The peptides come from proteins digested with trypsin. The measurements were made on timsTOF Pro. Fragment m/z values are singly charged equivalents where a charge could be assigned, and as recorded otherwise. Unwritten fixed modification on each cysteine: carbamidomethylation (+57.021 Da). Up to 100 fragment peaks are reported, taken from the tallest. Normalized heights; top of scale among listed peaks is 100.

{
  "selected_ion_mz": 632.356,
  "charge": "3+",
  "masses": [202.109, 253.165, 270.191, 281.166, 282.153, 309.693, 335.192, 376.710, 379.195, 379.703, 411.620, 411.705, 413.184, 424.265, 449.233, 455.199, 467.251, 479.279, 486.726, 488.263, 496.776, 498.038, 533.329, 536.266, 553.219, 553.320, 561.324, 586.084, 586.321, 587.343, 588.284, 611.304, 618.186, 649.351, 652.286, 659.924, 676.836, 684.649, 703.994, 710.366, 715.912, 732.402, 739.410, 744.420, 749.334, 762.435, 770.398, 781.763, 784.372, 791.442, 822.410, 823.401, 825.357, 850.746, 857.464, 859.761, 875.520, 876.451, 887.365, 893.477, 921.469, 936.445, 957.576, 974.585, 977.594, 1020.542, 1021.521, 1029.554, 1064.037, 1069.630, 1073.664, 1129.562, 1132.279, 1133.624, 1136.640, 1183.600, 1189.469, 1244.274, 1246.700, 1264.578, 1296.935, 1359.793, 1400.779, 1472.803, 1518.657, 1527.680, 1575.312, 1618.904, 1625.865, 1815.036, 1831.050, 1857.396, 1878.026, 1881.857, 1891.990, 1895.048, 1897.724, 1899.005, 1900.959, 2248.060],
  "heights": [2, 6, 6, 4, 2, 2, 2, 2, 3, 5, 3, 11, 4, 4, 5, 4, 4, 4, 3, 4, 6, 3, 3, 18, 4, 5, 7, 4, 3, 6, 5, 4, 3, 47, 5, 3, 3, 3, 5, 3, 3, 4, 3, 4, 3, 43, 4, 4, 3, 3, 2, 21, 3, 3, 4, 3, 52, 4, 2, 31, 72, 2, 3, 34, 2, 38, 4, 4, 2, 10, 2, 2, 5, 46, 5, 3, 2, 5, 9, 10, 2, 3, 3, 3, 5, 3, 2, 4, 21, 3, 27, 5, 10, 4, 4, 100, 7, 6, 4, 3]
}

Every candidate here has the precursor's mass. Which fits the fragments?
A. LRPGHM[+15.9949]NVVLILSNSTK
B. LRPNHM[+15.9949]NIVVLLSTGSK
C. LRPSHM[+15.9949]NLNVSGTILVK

A; LRPGHM[+15.9949]NVVLILSNSTK. Series b and y, matched ions: 20 for A, 2 for B and 2 for C.

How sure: very strong, 99%
Fragment ions: {"253.165": "b2-NH3", "270.191": "b2", "281.166": "b5++", "335.192": "y3", "411.705": "b7++", "424.265": "b4", "449.233": "y4", "479.279": "y9-NH3++", "533.329": "a5", "536.266": "y5", "553.219": "int. PGHM[+15.9949]N", "561.324": "b5", "649.351": "y6", "652.286": "int. PGHM[+15.9949]NV", "744.420": "y7-H2O", "762.435": "y7", "822.410": "b7", "875.520": "y8", "893.477": "a8", "921.469": "b8", "974.585": "y9", "1020.542": "b9", "1069.630": "b10-CH4SO", "1073.664": "y10", "1133.624": "b10", "1246.700": "b11", "1359.793": "b12", "1625.865": "y15", "1895.048": "p"}